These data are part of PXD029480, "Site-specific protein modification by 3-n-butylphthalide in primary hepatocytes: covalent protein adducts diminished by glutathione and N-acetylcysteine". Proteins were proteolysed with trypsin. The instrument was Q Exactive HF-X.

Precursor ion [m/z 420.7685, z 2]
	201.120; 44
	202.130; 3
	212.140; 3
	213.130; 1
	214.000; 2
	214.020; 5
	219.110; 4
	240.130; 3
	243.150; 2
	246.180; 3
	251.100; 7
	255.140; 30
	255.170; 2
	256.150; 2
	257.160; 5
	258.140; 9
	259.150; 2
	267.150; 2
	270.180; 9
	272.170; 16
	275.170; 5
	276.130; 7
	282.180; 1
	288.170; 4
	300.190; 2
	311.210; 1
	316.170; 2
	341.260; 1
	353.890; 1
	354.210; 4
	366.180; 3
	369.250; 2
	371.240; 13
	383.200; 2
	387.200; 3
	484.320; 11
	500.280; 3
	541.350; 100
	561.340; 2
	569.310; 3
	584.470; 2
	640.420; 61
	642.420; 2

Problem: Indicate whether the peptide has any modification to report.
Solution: No, there is none to report.

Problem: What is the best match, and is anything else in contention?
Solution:
- SLVGIVPR: 99%

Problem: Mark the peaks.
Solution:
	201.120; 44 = b2
	202.130; 3 = n/a
	212.140; 3 = n/a
	213.130; 1 = n/a
	214.000; 2 = n/a
	214.020; 5 = n/a
	219.110; 4 = n/a
	240.130; 3 = n/a
	243.150; 2 = n/a
	246.180; 3 = n/a
	251.100; 7 = n/a
	255.140; 30 = y2-NH3
	255.170; 2 = n/a
	256.150; 2 = n/a
	257.160; 5 = n/a
	258.140; 9 = n/a
	259.150; 2 = n/a
	267.150; 2 = n/a
	270.180; 9 = int LVG
	272.170; 16 = y2
	275.170; 5 = n/a
	276.130; 7 = n/a
	282.180; 1 = b3-H2O
	288.170; 4 = n/a
	300.190; 2 = b3
	311.210; 1 = n/a
	316.170; 2 = n/a
	341.260; 1 = n/a
	353.890; 1 = n/a
	354.210; 4 = y3-NH3
	366.180; 3 = n/a
	369.250; 2 = int VGIV
	371.240; 13 = y3
	383.200; 2 = n/a
	387.200; 3 = n/a
	484.320; 11 = y4
	500.280; 3 = n/a
	541.350; 100 = y5
	561.340; 2 = n/a
	569.310; 3 = n/a
	584.470; 2 = n/a
	640.420; 61 = y6
	642.420; 2 = n/a

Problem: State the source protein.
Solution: Dehydrogenase/reductase (SDR family) member 7 (Dhrs7l1, Q6I7R1), residues 189 to 196.

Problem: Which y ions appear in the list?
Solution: y2, y3, y4, y5 and y6.

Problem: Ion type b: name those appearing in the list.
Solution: b2 and b3.